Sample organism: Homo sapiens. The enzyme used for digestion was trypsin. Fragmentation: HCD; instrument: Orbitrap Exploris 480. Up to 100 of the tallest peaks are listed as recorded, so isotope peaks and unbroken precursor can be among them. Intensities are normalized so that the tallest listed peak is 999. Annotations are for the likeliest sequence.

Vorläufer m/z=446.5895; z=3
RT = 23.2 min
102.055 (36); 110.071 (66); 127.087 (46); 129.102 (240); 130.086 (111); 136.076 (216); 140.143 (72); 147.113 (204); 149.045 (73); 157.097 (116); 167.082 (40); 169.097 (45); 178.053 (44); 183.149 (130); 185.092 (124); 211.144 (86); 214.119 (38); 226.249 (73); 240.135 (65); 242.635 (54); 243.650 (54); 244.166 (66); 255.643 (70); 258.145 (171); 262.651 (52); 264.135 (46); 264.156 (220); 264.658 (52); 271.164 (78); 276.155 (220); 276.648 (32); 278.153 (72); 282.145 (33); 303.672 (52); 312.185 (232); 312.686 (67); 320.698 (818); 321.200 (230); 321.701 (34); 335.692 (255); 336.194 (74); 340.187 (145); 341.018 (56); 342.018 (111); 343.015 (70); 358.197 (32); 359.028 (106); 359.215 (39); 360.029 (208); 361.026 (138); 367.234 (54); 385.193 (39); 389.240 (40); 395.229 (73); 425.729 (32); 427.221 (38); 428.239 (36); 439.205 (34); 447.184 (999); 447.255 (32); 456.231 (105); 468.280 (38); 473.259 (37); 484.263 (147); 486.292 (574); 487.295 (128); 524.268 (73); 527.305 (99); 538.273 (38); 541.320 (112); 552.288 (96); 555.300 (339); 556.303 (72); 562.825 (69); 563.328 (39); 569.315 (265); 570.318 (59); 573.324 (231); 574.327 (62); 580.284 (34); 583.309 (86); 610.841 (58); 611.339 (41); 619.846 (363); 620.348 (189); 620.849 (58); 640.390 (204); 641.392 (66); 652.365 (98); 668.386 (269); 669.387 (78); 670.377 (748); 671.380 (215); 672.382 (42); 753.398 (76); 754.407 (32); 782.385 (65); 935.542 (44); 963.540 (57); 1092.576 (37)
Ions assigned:
| m/z | ion |
|---|---|
| 102.055 | imm(E) |
| 129.102 | y1-H2O |
| 130.086 | y1-NH3 |
| 147.113 | y1 |
| 157.097 | int(PS-CO) |
| 167.082 | int(PS-H2O) |
| 183.149 | int(LP-CO) |
| 185.092 | int(PS) |
| 211.144 | int(LP) |
| 214.119 | b2 |
| 242.635 | b4^2+ |
| 243.650 | y4^2+ |
| 258.145 | y2-H2O |
| 264.135 | int(PSP-H2O) |
| 276.155 | y2 |
| 278.153 | b5^2+ |
| 282.145 | int(PSP) |
| 335.692 | y6^2+ |
| 336.194 | y6^2+ isotope |
| 340.187 | int(PIE) |
| 385.193 | int(NNR) |
| 389.240 | y3 |
| 395.229 | int(LPSP) |
| 427.221 | int(SPIE) |
| 456.231 | int(NNRA) |
| 468.280 | y4-H2O |
| 484.263 | b4 |
| 486.292 | y4 |
| 487.295 | y4 isotope |
| 524.268 | int(PSPIE) |
| 527.305 | a5 |
| 538.273 | b5-NH3 |
| 555.300 | b5 |
| 556.303 | b5 isotope |
| 562.825 | y10^2+ |
| 563.328 | y10^2+ isotope |
| 573.324 | y5 |
| 574.327 | y5 isotope |
| 610.841 | y11-H2O^2+ |
| 611.339 | y11-H2O^2+ isotope |
| 619.846 | y11^2+ |
| 620.348 | y11^2+ isotope |
| 620.849 | y11^2+ 2nd isotope |
| 640.390 | a6 |
| 641.392 | a6 isotope |
| 652.365 | y6-H2O |
| 668.386 | b6 |
| 669.387 | b6 isotope |
| 670.377 | y6 |
| 671.380 | y6 isotope |
| 672.382 | y6 2nd isotope |
Putative peptide: VNNRALPSPIEK (firm)
Elemental formula: C58H100N18O18 | Theoretical neutral mass: 1336.7463 Da | Error: +0.3 ppm | Intensity explained: 55% | Cleavages seen: 10 of 11 | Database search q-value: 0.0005 | Precursor neutral mass: 1336.747 Da | Order not shown by the fragments: N3-R4